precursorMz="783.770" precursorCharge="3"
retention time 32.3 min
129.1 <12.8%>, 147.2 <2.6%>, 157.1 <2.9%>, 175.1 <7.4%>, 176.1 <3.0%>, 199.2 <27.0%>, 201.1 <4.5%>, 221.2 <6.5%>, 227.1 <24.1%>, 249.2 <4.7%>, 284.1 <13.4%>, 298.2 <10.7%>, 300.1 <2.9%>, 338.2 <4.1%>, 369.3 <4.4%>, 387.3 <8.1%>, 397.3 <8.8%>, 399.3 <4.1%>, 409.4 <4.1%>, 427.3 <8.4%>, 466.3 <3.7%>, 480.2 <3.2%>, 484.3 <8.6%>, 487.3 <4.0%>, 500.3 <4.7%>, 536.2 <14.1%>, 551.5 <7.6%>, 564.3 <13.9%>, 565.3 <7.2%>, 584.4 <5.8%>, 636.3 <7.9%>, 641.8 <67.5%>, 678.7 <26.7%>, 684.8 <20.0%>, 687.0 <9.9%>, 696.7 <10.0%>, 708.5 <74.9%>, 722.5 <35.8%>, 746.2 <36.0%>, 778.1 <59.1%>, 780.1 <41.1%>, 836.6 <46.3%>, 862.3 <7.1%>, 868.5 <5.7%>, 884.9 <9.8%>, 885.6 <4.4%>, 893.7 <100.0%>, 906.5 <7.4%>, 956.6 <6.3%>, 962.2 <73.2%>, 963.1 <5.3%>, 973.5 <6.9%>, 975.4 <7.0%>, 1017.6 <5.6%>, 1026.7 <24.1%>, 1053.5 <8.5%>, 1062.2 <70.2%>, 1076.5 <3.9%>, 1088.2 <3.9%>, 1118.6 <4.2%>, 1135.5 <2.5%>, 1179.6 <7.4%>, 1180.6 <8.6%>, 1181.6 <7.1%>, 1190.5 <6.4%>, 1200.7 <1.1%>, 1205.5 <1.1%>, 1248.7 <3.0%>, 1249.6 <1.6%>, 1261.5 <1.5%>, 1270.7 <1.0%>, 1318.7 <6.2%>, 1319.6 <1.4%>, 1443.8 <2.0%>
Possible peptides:
#1 LLAEHNLDASAIKGTGVGGRLTR (99%)
Modifications: none
Calculated mass: 2348.2924 Da
Matched intensity: 79%
Backbone bonds with an ion: 13 of 22
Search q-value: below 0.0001
Neutral mass: 2348.288 Da
Residues whose order the peaks leave open: S10-A11, G14-T22
What each peak is:
ion	m/z
y1+	175.1
y10+	973.5
y10++	487.3
y11++	551.5
y14++	687.0
y15+	1443.8
y15++	722.5
y16++	780.1
y17++	836.6
y18++	893.7
y19++	962.2
y19+++	641.8
y20++	1026.7
y20+++	684.8
y21++	1062.2
y22+++	746.2
b2+	227.1
b3+	298.2
b4+	427.3
b5+	564.3
b8+	906.5
b11+	1135.5
b12+	1248.7
b22++	1088.2
y1-H2O+	157.1
y5-H2O+	584.4
y10-NH3+	956.6
y20-H2O++	1017.6
b4-H2O+	409.4
b7-H2O++	387.3
a2+	199.2
a5+	536.2
y21+++ or b14-H2O++	708.5
y18-H2O++ or y18-NH3++	884.9
y21-H2O++ or y21-NH3++	1053.5
prec-H2O+++	778.1
b12+ M+1	1249.6

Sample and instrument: Proteolytic enzyme: trypsin. Instrument: Orbitrap Fusion; fragmentation: HCD. Low-resolution MS/MS; allow 0.5 m/z on fragment masses.